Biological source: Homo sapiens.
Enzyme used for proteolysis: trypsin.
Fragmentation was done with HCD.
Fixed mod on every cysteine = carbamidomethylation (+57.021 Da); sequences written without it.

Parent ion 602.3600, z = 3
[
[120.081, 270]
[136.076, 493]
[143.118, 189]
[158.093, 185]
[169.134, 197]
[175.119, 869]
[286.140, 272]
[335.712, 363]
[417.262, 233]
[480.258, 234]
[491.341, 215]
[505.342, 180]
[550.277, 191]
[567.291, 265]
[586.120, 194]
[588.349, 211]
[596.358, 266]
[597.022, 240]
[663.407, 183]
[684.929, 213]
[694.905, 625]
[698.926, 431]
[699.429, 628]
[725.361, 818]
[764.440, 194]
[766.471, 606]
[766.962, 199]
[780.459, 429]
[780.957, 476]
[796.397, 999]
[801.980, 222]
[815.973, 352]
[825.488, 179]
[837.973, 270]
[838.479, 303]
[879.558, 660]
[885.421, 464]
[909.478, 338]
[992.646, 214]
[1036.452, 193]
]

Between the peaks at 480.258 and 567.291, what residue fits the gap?
A gap of 87.033 fits serine (S), residue mass 87.032.

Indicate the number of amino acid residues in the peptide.
Residue count: 16.

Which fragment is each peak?
120.08 [immonium F] | 136.08 [immonium Y] | 158.09 [y1-17] | 175.12 [y1] | 335.71 [b5^2] | 417.26 [b3] | 480.26 [y4] | 505.34 [b8^2] | 567.29 [y5] | 596.36 [prec-18^3] | 663.41 [b12^2] | 694.91 [y13^2] | 698.93 [b13^2] | 699.43 [b13^2+i] | 725.36 [y7] | 764.44 [y14-17^2] | 766.47 [b6-17] | 780.46 [b14^2] | 780.96 [b14^2+i] | 796.40 [y8] | 815.97 [b15^2] | 837.97 [y15-17^2] | 838.48 [y15-17^2+i] | 879.56 [b7-17] | 909.48 [y9] | 992.65 [b8-17]

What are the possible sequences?
LFRPRLIIAGTSAYAR - confident

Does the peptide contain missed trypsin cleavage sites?
n = 1; after R5.

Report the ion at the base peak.
At m/z 796.397: y8, corresponding to the last 8 residues (AGTSAYAR), charge 1+.

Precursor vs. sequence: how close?
The theoretical m/z is 602.3563, which gives an error of +6.1 ppm.

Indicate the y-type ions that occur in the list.
y1, y4, y5, y7, y8, y9 and y13.